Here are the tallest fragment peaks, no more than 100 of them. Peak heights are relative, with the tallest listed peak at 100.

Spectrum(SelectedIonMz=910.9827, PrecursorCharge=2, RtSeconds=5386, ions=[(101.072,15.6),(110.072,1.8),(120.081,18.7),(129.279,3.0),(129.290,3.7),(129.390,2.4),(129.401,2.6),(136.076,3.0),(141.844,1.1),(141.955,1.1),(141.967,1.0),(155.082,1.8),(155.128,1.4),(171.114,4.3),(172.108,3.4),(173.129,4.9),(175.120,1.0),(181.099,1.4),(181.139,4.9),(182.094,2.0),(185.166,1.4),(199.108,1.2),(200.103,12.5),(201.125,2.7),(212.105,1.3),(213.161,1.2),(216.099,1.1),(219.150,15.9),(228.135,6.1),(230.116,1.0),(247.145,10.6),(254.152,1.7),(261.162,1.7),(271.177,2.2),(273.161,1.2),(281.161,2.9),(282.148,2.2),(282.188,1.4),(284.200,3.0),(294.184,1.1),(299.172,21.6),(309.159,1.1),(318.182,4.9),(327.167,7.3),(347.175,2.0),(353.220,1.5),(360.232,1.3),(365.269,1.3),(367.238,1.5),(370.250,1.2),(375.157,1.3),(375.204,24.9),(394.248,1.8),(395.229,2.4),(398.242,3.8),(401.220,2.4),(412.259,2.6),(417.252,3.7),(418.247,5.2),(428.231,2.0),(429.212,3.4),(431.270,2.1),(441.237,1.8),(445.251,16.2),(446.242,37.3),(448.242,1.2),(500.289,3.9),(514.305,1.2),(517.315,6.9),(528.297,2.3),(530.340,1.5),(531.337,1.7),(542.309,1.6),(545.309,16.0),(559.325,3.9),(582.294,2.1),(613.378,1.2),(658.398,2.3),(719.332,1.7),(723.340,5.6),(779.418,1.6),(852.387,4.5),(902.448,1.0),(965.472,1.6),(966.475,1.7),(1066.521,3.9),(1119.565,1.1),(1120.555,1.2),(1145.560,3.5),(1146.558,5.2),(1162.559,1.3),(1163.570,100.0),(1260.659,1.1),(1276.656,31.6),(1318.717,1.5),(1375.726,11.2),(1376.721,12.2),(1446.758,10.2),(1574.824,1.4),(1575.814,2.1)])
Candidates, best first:
1. FVQAVIPTIEYDYTR[+6.0201]: 0.99
PTMs: a heavy SILAC label on R15; Molecular formula: C79[13C]6H127N19O25; Precursor error: +3.1 ppm; Backbone bonds with an ion: 12 of 14; From protein: Ubiquitin-like-conjugating enzyme ATG3 (ATG3, Q9NT62); Protein's organism: Homo sapiens
Labelled peaks: {"y9": 1163.570, "b4": 446.242, "y10": 1276.656, "b3": 375.204, "internal-VQA": 299.172, "F immonium": 120.081, "y3": 445.251, "b5": 545.309, "a2": 219.150, "Q immonium": 101.072, "internal-QA": 200.103, "b12": 1376.721, "y11": 1375.726, "b2": 247.145, "y12": 1446.758, "a5": 517.315, "internal-VQ": 228.135, "y5": 723.340, "a4": 418.247, "y1": 181.139, "y6": 852.387, "internal-AV": 171.114, "y8": 1066.521, "internal-VQAV": 398.242, "y9-H2O": 1145.560, "b4-NH3": 429.212, "internal-QA-CO": 172.108, "Y immonium": 136.076, "internal-AVI": 284.200, "internal-QAVI": 412.259, "b6": 658.398, "y9^2": 582.294, "y13 iso1": 1575.814, "b4-H2O": 428.231, "internal-PTIE": 441.237, "y7 iso1": 966.475, "internal-PTIEYD": 719.332, "y7": 965.472, "y2": 282.188, "y13": 1574.824, "internal-VI-CO": 185.166, "internal-PT-H2O": 181.099, "internal-VI": 213.161, "internal-PT": 199.108}

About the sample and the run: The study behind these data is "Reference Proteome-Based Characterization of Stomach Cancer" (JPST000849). Species sampled: Homo sapiens. Sample conditions: strain: SNU-16; material: cells; health: stomach cancer; fraction: fraction 6. Enzyme used for proteolysis: trypsin. The measurements used Q Exactive as the mass spectrometer and HCD for fragmentation.